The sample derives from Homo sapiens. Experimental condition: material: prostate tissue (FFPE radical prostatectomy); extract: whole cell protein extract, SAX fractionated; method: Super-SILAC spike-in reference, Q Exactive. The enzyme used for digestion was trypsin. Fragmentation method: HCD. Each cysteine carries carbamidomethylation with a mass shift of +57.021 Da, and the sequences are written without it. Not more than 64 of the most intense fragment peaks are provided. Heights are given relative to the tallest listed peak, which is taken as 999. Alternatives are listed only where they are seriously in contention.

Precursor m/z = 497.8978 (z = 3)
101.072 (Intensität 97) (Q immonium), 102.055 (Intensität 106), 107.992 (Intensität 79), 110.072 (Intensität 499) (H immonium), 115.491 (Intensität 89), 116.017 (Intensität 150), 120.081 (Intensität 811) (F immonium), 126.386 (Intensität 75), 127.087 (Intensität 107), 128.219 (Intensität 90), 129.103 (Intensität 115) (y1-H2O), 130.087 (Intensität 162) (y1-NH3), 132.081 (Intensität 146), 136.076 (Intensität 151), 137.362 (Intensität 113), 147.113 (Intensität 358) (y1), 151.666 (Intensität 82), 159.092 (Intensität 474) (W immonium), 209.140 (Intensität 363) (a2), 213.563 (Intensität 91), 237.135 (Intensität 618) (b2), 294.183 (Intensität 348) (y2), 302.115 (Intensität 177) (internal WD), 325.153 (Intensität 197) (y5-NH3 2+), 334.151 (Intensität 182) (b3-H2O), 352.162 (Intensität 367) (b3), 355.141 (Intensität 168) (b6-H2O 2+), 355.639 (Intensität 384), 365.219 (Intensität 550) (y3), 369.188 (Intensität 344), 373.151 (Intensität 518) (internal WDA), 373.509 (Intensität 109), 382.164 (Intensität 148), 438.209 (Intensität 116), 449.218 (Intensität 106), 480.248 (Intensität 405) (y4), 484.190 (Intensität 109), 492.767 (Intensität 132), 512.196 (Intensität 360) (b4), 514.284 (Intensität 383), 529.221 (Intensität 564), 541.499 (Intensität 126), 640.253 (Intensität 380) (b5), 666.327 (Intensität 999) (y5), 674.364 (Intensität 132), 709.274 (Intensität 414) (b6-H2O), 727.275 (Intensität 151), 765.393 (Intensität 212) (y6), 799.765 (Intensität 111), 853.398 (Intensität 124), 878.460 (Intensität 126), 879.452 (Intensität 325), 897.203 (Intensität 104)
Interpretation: HVDCQSVWDAFK (0.99)
Mods: only the fixed ones
Elemental formula: C66H94N18O20S
Calculated monoisotopic mass: 1490.6612 Da
Precursor error: +6.9 ppm
Share of listed intensity explained: 64%
Bonds covered: 10 of 11
From protein: ADP-ribosyl cyclase/cyclic ADP-ribose hydrolase 1 (CD38, P28907)
Species: Homo sapiens
Observed mass: 1490.672 Da